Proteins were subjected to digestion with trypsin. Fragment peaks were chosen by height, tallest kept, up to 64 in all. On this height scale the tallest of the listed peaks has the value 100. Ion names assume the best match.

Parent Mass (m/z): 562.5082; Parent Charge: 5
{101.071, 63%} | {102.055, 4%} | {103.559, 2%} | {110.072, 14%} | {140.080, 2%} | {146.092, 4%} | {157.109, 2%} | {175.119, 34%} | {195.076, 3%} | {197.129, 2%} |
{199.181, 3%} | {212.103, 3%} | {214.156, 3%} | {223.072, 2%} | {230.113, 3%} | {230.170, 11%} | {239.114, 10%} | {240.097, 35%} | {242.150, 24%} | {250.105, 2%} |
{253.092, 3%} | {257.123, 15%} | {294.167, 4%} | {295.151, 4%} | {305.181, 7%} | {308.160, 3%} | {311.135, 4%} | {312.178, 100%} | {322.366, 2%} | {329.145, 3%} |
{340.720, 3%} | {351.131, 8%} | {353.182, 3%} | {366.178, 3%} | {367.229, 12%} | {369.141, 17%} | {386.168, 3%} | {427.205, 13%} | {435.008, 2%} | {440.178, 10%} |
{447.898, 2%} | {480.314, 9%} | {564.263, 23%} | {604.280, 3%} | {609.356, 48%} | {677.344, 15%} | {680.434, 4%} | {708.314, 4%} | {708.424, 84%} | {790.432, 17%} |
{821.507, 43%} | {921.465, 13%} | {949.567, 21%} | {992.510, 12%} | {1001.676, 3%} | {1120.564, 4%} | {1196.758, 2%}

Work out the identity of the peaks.
175.119 y1 +R; 312.178 y2 +H; 427.205 y3 +D; 564.263 y4 +H; 677.344 y5 +L; 790.432 y6 +L; 921.465 y7 +M; 992.510 y8 +A; 1120.564 y9 +Q; 367.229 b1 +(tmt)-H; 480.314 b2 +L; 609.356 b3 +E; 305.181 b3++; 708.424 b4 +V; 821.507 b5 +L; 949.567 b6 +Q; 157.109 y1-H2O; 294.167 y2-H2O; 295.151 y2-NH3; 214.156 int(LQ-CO); 242.150 int(LQ); 253.092 int(HD); 257.123 int(QQ); 311.135 int(EQA-H2O); 329.145 int(EQA); 366.178 int(LHD); 386.168 int(QEQ); 101.071 immonium Q; 102.055 immonium E; 110.072 immonium H; 230.170 intact tag

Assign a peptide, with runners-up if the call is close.
(tmt)-HLEVLQQQLLQEQAMLLHDHR, 99%

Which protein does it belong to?
Isoform 2 of Mitogen-activated protein kinase kinase kinase kinase 4 (MAP4K4, O95819-2), residues 478 to 498 (other genes whose proteins hold it: 3).

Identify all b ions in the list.
b1, b2, b3, b4, b5 and b6.

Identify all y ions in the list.
y1, y2, y3, y4, y5, y6, y7, y8 and y9.

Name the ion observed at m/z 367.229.
That's b1 at m/z 367.229, in other words the first residue (H), charge 1+.